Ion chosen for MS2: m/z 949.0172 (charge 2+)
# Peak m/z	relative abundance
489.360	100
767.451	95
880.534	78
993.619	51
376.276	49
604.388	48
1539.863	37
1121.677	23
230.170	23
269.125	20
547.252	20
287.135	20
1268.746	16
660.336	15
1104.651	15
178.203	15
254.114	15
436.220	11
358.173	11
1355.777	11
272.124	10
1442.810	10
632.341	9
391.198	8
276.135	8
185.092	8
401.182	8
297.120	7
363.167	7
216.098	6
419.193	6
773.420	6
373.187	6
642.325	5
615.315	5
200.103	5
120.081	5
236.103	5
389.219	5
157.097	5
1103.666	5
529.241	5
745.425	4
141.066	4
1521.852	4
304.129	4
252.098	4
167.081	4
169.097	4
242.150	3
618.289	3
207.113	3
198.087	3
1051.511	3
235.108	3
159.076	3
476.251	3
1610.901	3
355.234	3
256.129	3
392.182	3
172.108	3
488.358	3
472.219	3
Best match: ASQAPSSFQLLYDLK[+229.1629]
Certainty: 0.99
PTMs: a TMT 6/10/11-plex tag on K15
Molecular formula: C84[13C]4H138N19[15N]O26
Monoisotopic mass: 1896.0196 Da
Share of listed intensity explained: 87%
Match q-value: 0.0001
Species: Mus musculus
Neutral mass: 1896.020 Da
Fragment assignments:
| m/z | ion |
|---|---|
| 376.276 | y1 |
| 489.360 | y2 |
| 604.388 | y3 |
| 767.451 | y4 |
| 880.534 | y5 |
| 993.619 | y6 |
| 1121.677 | y7 |
| 1268.746 | y8 |
| 1355.777 | y9 |
| 1442.810 | y10 |
| 1539.863 | y11 |
| 1610.901 | y12 |
| 159.076 | b2 |
| 287.135 | b3 |
| 358.173 | b4 |
| 1103.666 | y7-H2O |
| 1104.651 | y7-NH3 |
| 1521.852 | y11-H2O |
| 141.066 | b2-H2O |
| 269.125 | b3-H2O |
| 157.097 | int(PS-CO) |
| 167.081 | int(PS-H2O) |
| 169.097 | int(AP) |
| 172.108 | int(QA-CO) |
| 185.092 | int(PS) |
| 198.087 | int(SQ-H2O) |
| 200.103 | int(QA) |
| 207.113 | int(SF-CO) |
| 216.098 | int(SQ) |
| 235.108 | int(SF) |
| 242.150 | int(QL) |
| 254.114 | int(PSS-H2O) |
| 256.129 | int(APS) |
| 272.124 | int(PSS) |
| 276.135 | int(FQ) |
| 355.234 | int(QLL) |
| 363.167 | int(SFQ) |
| 389.219 | int(FQL) |
| 392.182 | int(LYD) |
| 419.193 | int(PSSF) |
| 476.251 | int(SFQL) |
| 547.252 | int(PSSFQ) |
| 660.336 | int(PSSFQL) |
| 120.081 | imm. F |
| 230.170 | cleaved tag |

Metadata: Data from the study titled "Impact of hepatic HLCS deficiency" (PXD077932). Origin (species): Mus musculus. Digestion enzyme: trypsin. Spectra were recorded on Orbitrap Fusion Lumos using HCD fragmentation.